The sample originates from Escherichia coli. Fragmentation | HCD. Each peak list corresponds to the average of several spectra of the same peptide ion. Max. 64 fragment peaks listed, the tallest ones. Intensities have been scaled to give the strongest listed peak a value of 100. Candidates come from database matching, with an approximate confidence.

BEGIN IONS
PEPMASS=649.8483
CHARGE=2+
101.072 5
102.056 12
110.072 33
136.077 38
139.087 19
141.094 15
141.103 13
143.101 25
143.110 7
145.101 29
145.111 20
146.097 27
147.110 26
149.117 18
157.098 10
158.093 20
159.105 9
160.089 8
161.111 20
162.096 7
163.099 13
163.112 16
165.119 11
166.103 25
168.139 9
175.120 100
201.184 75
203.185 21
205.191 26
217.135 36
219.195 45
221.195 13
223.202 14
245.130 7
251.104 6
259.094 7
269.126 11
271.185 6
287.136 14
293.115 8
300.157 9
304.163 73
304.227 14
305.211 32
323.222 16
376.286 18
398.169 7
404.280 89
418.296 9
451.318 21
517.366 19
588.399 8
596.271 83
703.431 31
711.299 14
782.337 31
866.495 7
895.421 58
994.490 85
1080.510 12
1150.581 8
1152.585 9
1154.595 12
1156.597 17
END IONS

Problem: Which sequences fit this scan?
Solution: [+304.2054]-VIADYEER (confidence 0.99)

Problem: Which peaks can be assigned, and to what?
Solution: 102.06 (immonium E); 136.08 (immonium Y); 158.09 (y1-17); 175.12 (y1); 259.09 (internal EE); 287.14 (y2-17); 293.12 (internal YE); 300.16 (internal IAD); 304.16 (y2); 305.21 (whole tag); 376.29 (a1); 404.28 (b1); 517.37 (b2); 596.27 (y4); 703.43 (b4); 711.30 (y5); 782.34 (y6); 866.50 (b5); 895.42 (y7)

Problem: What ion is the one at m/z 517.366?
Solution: It is b2 at m/z 517.366: the first 2 residues (VI), charge 1+.

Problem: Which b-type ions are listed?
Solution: b1, b2, b4 and b5.